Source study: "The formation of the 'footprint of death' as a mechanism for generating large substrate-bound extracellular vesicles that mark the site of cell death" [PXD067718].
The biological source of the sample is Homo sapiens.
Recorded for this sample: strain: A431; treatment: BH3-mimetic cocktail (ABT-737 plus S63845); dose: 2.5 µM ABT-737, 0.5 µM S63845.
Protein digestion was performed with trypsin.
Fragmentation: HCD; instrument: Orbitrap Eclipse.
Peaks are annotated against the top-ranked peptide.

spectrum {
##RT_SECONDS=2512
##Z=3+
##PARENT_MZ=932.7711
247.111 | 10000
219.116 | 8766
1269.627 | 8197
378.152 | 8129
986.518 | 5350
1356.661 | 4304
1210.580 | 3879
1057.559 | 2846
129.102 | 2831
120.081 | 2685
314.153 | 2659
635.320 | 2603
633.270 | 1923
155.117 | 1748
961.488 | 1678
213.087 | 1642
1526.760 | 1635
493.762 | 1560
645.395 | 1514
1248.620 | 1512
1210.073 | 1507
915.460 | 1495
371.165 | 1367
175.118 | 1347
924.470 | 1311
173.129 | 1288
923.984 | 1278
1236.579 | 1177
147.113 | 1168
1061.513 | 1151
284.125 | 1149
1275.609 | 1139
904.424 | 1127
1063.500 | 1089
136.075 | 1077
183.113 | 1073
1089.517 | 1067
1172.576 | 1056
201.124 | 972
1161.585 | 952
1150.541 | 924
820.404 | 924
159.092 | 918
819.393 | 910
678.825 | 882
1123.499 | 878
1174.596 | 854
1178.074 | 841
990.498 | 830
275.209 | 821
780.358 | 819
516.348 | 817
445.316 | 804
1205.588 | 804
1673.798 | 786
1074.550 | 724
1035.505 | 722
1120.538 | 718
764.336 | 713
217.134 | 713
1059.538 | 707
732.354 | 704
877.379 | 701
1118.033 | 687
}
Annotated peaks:
247.11	b2
219.12	a2
1269.63	y12
378.15	b3
986.52	y9
1356.66	y13
1210.58	y22++ isotope
1057.56	y10
129.10	y1-H2O
120.08	imm F
314.15	b3-CH4SO
635.32	y12++
633.27	int(PSWFD)
213.09	int(PD)
1526.76	y15
493.76	y9++
645.40	y6
1210.07	y22++
173.13	int(LS-CO)
147.11	y1
284.13	int(PDA)
1275.61	y23++
183.11	b2-CH4SO
1172.58	y11
201.12	int(LS)
159.09	imm W
678.83	y13++
1123.50	b9
1178.07	y22-CH4SO++
275.21	y2
516.35	y5
445.32	y4
1673.80	y16
877.38	b7-H2O
1118.03	y20++
Proposed sequence: M[Oxidation]VMPSWFDLM[Oxidation]GLSPDAPEDEAGIKK
Assignment confidence: secure, 98%
Other candidates: n/a
Modified residues: oxidation on M1 and oxidation on M10
Monoisotopic mass: 2795.2856 Da
Backbone bonds with an ion: 15 of 24
Observed mass: 2795.291 Da